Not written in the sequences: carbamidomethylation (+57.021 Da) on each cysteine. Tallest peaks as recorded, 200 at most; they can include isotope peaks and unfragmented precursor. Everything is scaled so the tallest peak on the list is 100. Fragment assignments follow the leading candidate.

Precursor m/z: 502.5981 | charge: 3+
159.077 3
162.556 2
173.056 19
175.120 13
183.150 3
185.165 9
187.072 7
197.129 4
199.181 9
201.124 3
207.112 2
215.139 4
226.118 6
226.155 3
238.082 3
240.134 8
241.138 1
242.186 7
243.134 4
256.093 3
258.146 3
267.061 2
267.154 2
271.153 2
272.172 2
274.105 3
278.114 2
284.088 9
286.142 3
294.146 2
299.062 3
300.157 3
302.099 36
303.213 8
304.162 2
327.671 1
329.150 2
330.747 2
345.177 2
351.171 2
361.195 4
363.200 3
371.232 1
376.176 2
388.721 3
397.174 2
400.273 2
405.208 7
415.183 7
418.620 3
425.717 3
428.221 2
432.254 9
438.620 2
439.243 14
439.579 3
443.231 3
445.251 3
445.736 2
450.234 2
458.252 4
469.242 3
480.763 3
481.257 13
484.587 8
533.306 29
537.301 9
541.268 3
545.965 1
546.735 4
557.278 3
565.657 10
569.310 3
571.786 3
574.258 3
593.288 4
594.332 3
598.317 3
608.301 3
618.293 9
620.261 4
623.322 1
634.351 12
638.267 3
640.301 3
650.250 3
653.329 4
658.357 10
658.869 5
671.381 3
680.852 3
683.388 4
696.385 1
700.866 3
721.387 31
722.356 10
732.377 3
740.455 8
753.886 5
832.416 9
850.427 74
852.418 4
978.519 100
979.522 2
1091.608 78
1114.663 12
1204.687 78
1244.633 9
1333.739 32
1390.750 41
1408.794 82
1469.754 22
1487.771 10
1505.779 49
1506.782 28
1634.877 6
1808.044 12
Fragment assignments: y2 +RK 303.213, y3 +E 432.254, y4 +T 533.306, y4++ 267.154, y5 +T 634.351, y6 +S 721.387, y6++ 361.195, y7 +E 850.427, y7++ 425.717, y8 +K 978.519, y9 +I 1091.608, y10 +I 1204.687, y11 +E 1333.739, y11+++ 445.251, y12 +G 1390.750, b2 +DG 173.056, b3 +E 302.099, b4 +I 415.183, y4-H2O++ 258.146, y7-H2O 832.416, y8-H2O++ 480.763, y8-NH3++ 481.257, y9-H2O++ 537.301, y10-NH3++ 594.332, y11-H2O++ 658.357, b3-H2O 284.088, b4-H2O 397.174, b11-H2O++ 593.288, a3 274.105, precursor 1505.779, internal GE-CO 159.077, internal GE 187.072, internal EI-CO 215.139, internal IK 242.186, internal EI 243.134, internal GEI 300.157, internal KES 345.177, internal IKE 371.232, y8 iso1 979.522, precursor iso1 1506.782
Candidates, best first:
  DGEIIKESTTERK - 0.99
PTMs: none; Precursor error: -0.6 ppm; Matched intensity: 64%; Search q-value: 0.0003; Neutral mass: 1504.772 Da; Order not shown by the fragments: R12-K13

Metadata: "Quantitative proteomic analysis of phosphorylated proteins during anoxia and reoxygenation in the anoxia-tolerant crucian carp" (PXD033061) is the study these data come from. The sample was sourced from Carassius carassius. The sample: material: brain; extract: phosphopeptides (TiO2 enrichment). Protease for the digest: trypsin. These spectra were measured on Q Exactive.